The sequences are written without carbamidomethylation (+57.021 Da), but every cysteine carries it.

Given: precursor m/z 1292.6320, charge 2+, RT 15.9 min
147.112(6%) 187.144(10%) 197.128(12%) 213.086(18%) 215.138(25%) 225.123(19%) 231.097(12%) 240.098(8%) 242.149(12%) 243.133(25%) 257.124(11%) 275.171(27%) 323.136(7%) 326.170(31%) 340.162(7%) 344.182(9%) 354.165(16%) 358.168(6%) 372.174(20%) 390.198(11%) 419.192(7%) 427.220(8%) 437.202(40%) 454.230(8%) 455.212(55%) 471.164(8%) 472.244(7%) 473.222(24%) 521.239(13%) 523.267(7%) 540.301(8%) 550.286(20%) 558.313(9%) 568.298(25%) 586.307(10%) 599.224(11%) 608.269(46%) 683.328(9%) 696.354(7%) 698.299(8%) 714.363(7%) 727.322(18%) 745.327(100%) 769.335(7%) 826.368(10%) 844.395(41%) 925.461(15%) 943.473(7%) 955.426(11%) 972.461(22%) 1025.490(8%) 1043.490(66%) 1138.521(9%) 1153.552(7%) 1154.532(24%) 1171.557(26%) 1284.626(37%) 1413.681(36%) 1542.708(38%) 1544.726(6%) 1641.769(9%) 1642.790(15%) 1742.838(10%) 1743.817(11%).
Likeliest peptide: ELETLQQTVEELQAQVHSMDGAK
Match probability: 0.99
Backbone bonds with an ion: 20 of 22 | Observed mass: 2583.249 Da | Residues whose order the peaks leave open: E1-L2, G21-A22
Peak assignments: 147.112 y1; 275.171 y3; 390.198 y4; 521.239 y5; 608.269 y6; 745.327 y7; 844.395 y8; 972.461 y9; 1043.490 y10; 1171.557 y11; 1284.626 y12; 1413.681 y13; 1542.708 y14; 1641.769 y15; 1742.838 y16; 243.133 b2; 372.174 b3; 473.222 b4; 586.307 b5; 714.363 b6; 943.473 b8; 727.322 y7-H2O; 955.426 y9-NH3; 1025.490 y10-H2O; 1154.532 y11-NH3; 225.123 b2-H2O; 354.165 b3-H2O; 455.212 b4-H2O; 568.298 b5-H2O; 696.354 b6-H2O; 925.461 b8-H2O; 1153.552 b10-H2O; 215.138 a2; 344.182 a3; 558.313 a5; 213.086 internal-ET-H2O; 231.097 internal-ET; 242.149 internal-LQ; 257.124 internal-QQ; 471.164 internal-HSMD

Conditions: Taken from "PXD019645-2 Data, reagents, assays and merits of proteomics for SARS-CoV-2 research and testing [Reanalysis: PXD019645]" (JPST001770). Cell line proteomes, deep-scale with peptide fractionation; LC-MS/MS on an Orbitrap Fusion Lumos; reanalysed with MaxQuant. enzyme=trypsin. Measured on Orbitrap Fusion Lumos.